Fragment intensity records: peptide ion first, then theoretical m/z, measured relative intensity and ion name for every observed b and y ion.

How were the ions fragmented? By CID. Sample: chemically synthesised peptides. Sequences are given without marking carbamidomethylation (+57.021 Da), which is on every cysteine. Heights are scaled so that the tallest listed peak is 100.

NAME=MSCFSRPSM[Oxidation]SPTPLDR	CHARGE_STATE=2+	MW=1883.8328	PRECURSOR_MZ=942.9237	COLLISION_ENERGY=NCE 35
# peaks
379.110 / 1 b_3+
403.230 / 1 y_3+
477.202 / 1 b_8++
500.283 / 19 y_4+
510.245 / 1 y_9++
526.179 / 2 b_4+
550.720 / 3 b_9++
594.236 / 1 b_10++
613.211 / 5 b_5+
636.822 / 5 y_11++
680.338 / 3 y_12++
698.383 / 18 y_6+
753.872 / 14 y_13++
769.312 / 30 b_6+
785.415 / 18 y_7+
798.354 / 2 b_14++
833.887 / 5 y_14++
855.868 / 4 b_15++
877.403 / 9 y_15++
932.451 / 4 y_8+
953.397 / 6 b_8+
1019.483 / 4 y_9+
1100.432 / 7 b_9+
1116.535 / 42 y_10+
1187.464 / 6 b_10+
1272.636 / 2 y_11+
1284.517 / 1 b_11+
1359.669 / 1 y_12+
1385.565 / 14 b_12+
1595.702 / 1 b_14+
1666.768 / 3 y_14+
1710.728 / 100 b_15+

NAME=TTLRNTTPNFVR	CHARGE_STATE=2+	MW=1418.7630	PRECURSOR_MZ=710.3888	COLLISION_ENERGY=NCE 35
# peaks
203.103 / 1 b_2+
274.187 / 14 y_2+
316.187 / 3 b_3+
344.193 / 9 b_6++
367.203 / 4 y_6++
421.256 / 11 y_3+
443.243 / 5 b_8++
472.288 / 31 b_4+
500.265 / 10 b_9++
535.299 / 12 y_4+
552.799 / 15 y_9++
573.799 / 19 b_10++
586.331 / 19 b_5+
609.341 / 24 y_10++
623.333 / 7 b_11++
632.352 / 100 y_5+
659.865 / 24 y_11++
687.378 / 43 b_6+
733.399 / 42 y_6+
788.426 / 63 b_7+
834.447 / 47 y_7+
885.479 / 6 b_8+
948.490 / 88 y_8+
999.522 / 39 b_9+
1146.590 / 28 b_10+
1217.675 / 24 y_10+
1245.659 / 64 b_11+
1318.723 / 1 y_11+

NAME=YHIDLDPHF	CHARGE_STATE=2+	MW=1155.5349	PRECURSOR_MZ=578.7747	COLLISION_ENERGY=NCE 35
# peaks
166.086 / 3 y_1+
258.116 / 4 y_4++
265.124 / 1 b_4++
301.130 / 14 b_2+
303.145 / 5 y_2+
372.172 / 1 y_6++
379.179 / 1 b_6++
400.198 / 80 y_3+
414.214 / 25 b_3+
427.706 / 1 b_7++
428.714 / 2 y_7++
496.235 / 27 b_8++
497.243 / 4 y_8++
515.225 / 5 y_4+
529.241 / 5 b_4+
628.309 / 2 y_5+
642.325 / 4 b_5+
743.336 / 8 y_6+
757.352 / 100 b_6+
854.404 / 1 b_7+
856.420 / 14 y_7+
991.463 / 4 b_8+
993.479 / 1 y_8+

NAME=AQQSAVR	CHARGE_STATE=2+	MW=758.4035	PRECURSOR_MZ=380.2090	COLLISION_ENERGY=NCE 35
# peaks
175.119 / 7 y_1+
200.103 / 42 b_2+
274.187 / 5 y_2+
280.661 / 3 y_5++
328.162 / 9 b_3+
344.690 / 10 y_6++
345.224 / 6 y_3+
415.194 / 3 b_4+
432.257 / 25 y_4+
486.231 / 2 b_5+
560.315 / 100 y_5+
585.299 / 3 b_6+
688.374 / 1 y_6+

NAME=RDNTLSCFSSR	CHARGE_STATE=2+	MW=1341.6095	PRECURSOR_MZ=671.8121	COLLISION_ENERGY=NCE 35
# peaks
262.151 / 7 y_2+
272.135 / 44 b_2+
300.659 / 4 b_5++
344.175 / 4 b_6++
349.183 / 9 y_3+
372.161 / 1 y_6++
386.178 / 9 b_3+
424.190 / 4 b_7++
479.227 / 12 y_8++
487.226 / 17 b_4+
496.251 / 10 y_4+
536.248 / 2 y_9++
541.240 / 9 b_9++
584.756 / 9 b_10++
593.761 / 7 y_10++
600.310 / 50 b_5+
656.282 / 27 y_5+
687.342 / 22 b_6+
743.314 / 37 y_6+
847.373 / 38 b_7+
856.398 / 25 y_7+
957.446 / 29 y_8+
994.441 / 42 b_8+
1071.489 / 100 y_9+
1081.473 / 32 b_9+
1168.505 / 47 b_10+
1186.516 / 50 y_10+

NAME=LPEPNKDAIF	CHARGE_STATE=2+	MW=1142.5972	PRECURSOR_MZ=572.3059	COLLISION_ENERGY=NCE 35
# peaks
166.086 / 14 y_1+
211.144 / 13 b_2+
279.170 / 12 y_2+
297.168 / 1 y_5++
340.187 / 45 b_3+
340.192 / 45 b_6++
350.207 / 1 y_3+
397.706 / 6 b_7++
402.716 / 3 y_7++
433.224 / 26 b_8++
437.239 / 2 b_4+
465.234 / 1 y_4+
467.237 / 23 y_8++
489.766 / 80 b_9++
515.764 / 100 y_9++
551.282 / 12 b_5+
593.329 / 3 y_5+
679.377 / 15 b_6+
707.372 / 4 y_6+
794.404 / 13 b_7+
804.425 / 98 y_7+
865.441 / 59 b_8+
933.468 / 19 y_8+
978.525 / 83 b_9+
1030.520 / 3 y_9+